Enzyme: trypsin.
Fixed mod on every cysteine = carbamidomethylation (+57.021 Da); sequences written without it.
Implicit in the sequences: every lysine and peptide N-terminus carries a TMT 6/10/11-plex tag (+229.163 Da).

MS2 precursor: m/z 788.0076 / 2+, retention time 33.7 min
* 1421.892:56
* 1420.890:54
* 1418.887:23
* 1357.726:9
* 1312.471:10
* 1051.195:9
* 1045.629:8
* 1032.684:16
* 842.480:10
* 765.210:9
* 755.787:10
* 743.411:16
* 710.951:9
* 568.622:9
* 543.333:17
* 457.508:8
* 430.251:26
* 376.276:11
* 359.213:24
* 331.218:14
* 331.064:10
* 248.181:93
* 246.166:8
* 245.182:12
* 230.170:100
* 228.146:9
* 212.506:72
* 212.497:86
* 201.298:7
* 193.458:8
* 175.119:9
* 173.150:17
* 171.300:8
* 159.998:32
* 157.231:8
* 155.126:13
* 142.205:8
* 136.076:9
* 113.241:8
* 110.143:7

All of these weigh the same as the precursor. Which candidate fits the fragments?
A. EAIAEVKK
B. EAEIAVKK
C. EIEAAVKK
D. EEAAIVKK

A - EAIAEVKK.

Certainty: confident, 99%
Peak identities: 230.170 [intact tag], 430.251 [b2+], 359.213 [b1+], 543.333 [b3+], 1032.684 [y5+], 743.411 [b5+], 331.218 [a1+], 376.276 [y1+], 842.480 [b6+]